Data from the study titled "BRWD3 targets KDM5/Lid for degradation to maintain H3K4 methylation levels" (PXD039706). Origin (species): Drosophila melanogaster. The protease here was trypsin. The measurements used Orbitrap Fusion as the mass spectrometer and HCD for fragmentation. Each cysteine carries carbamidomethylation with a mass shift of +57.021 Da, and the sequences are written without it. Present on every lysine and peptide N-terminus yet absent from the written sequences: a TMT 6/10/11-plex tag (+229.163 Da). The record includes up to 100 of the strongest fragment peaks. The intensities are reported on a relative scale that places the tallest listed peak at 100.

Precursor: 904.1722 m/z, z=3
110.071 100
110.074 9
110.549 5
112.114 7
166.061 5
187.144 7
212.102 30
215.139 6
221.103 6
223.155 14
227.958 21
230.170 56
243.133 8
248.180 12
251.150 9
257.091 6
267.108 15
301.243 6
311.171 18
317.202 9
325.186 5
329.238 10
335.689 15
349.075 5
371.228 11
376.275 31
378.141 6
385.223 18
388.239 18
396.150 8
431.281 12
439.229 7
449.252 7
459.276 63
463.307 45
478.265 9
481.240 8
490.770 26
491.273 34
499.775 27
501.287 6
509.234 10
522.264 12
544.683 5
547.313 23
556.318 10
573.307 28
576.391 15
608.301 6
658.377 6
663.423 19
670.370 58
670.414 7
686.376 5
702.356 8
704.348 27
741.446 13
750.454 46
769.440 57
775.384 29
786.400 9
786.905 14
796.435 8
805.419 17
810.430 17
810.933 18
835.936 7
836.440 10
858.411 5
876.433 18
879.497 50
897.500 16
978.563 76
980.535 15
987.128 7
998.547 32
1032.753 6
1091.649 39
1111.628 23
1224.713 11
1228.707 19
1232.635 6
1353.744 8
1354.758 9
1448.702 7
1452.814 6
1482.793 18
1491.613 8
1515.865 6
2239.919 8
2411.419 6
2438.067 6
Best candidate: SAAPNVQTIIEEHIVESSISK
Estimated probability: 99%
Next best: nothing close
Mods: only the fixed ones
Mass error: -0.3 ppm
Cleavages seen: 19 of 20
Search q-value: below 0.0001
Protein: Klaroid protein (koi, A0A0B4KEE4)
Residues: 46-66
Interpreted peaks: 110.07: H immonium, 978.56: y7, 459.28: b3, 670.37: b5, 769.44: b6, 230.17: intact tag, 879.50: y6, 750.45: y5, 463.31: y2, 1091.65: y8, 998.55: b8, 376.28: y1, 212.10: internal PN, 1111.63: b9, 1228.71: y9, 663.42: y4, 810.93: b13^2+ M+1, 1482.79: b12, 388.24: b2, 311.17: internal PNV, 810.43: b13^2+, 897.50: b7, 576.39: y3, 980.54: b8-18, 267.11: internal EH, 223.16: y2-18^2+, 741.45: a6, 431.28: a3, 1224.71: b10, 509.23: internal IEEH, 1354.76: b11 M+1, 251.15: internal HI, 317.20: b1, 243.13: internal IE, 396.15: internal EEH, 1353.74: b11, 187.14: internal TI-28, 439.23: internal PNVQ, 215.14: internal TI, 378.14: internal EEH-18